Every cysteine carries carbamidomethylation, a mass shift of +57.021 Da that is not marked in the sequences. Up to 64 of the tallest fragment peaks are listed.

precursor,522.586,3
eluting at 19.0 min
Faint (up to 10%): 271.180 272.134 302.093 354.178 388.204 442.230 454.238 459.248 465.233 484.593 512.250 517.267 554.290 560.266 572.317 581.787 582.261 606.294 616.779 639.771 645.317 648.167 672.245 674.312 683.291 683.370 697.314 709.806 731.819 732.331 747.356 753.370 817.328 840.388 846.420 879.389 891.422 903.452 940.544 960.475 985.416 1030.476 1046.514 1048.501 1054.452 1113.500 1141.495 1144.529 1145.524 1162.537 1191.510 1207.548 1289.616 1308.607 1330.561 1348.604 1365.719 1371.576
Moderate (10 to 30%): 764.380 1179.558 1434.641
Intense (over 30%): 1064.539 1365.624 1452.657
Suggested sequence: LSGEDSGRGTFFHR
Confidence: 0.99
Mods: none
Molecular formula: C67H100N22O22
Theoretical neutral mass: 1564.7383 Da
Explained intensity: 66%
Source protein: 2-oxoglutarate dehydrogenase E1 component (sucA, P0AFG5)
Location: 613-626
Species: Escherichia coli
Observed mass: 1564.736 Da
Identified fragments:
m/z 459.248: y3
m/z 354.178: y5++
m/z 764.380: y6
m/z 1064.539: y9
m/z 1179.558: y10
m/z 1308.607: y11
m/z 1365.624: y12
m/z 1452.657: y13
m/z 747.356: y6-NH3
m/z 903.452: y7-NH3
m/z 960.475: y8-NH3
m/z 1046.514: y9-H2O
m/z 1162.537: y10-NH3
m/z 1348.604: y12-NH3
m/z 674.312: y12-H2O++
m/z 1434.641: y13-H2O

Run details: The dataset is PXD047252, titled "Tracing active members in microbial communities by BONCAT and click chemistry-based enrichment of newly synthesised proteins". Species in the dataset: Saccharomyces cerevisiae and Escherichia coli str. K-12 substr. W3110. Sample details: extract: newly synthesised protein eluate (amino acid-blocked streptavidin beads). Protein digestion was performed with trypsin. Spectra were acquired on Bruker Daltonics timsTOF series.